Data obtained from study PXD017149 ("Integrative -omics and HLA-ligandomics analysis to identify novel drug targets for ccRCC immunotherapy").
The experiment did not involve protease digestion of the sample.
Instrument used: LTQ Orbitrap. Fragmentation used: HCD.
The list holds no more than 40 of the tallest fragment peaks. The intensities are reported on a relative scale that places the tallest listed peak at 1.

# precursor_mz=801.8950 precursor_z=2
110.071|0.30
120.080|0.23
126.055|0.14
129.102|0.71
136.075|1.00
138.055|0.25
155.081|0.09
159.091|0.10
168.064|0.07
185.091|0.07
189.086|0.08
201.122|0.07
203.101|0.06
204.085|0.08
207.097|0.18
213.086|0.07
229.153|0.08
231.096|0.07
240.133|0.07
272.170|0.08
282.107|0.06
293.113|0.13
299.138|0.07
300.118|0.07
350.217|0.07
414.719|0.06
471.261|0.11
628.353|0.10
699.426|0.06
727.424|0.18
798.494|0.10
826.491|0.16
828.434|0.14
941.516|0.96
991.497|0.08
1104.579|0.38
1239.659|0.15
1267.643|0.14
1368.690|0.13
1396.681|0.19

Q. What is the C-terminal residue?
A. S = serine.

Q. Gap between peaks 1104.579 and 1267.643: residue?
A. Gap: 163.064 | Match: tyrosine (Y) | Residue mass: 163.063

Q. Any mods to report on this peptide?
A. No.

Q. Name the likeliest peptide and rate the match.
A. LPRNFVVDYYETS - 99%

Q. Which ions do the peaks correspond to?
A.
ion	m/z
y2 +TS	207.097
b5	628.353
b6 +V	727.424
b7 +V	826.491
b8 +D	941.516
b8^2+	471.261
b9 +Y	1104.579
b10 +Y	1267.643
b11 +E	1396.681
y2-H2O	189.086
b3-NH3	350.217
a6	699.426
a7	798.494
a11	1368.690
ET-CO internal	203.101
ET-H2O internal	213.086
ET internal	231.096
YE internal	293.113
imm F	120.080
imm Y	136.075

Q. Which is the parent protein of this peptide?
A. C-C motif chemokine 4 (CCL4, P13236), residues 43 to 55 (other genes whose proteins hold it: 1).